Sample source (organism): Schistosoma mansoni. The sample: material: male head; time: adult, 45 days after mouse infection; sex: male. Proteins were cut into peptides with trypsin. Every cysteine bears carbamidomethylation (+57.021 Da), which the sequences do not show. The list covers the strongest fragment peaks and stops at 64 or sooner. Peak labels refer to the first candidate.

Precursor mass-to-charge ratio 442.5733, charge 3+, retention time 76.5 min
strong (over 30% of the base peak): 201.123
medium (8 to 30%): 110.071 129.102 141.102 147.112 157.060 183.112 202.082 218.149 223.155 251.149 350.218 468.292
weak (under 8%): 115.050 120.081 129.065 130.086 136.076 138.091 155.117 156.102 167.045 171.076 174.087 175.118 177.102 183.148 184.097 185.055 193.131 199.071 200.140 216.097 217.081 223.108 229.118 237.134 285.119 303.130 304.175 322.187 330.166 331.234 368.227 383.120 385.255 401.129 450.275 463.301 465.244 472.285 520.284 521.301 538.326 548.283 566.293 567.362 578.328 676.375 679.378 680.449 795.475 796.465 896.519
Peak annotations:
201.12  a2+
110.07  imm(H)
468.29  y4+
202.08  int. SN
350.22  int. LVH
218.15  y2+
251.15  int. HI
147.11  y1+
223.16  int. HI-CO
129.10  y1-H2O+
567.36  y5+
680.45  y6+
229.12  b2+
465.24  int. DLVH
331.23  y3+
130.09  y1-NH3+
237.13  int. VH
896.52  y8+
795.48  y7+
463.30  int. LVHI
285.12  int. SNT-H2O
174.09  int. SN-CO
322.19  int. HIA
216.10  int. NT
217.08  int. TD
199.07  int. TD-H2O
330.17  int. TDL
303.13  int. SNT
200.14  y2-H2O+
Candidates, best first:
1. DLSNTDLVHIAK - 0.99
Mods: none
Theoretical neutral mass: 1324.6987 Da
Precursor error: -0.5 ppm
Cleavages seen: 9 of 11
Residues the ladder does not order: D1-L2, S3-N4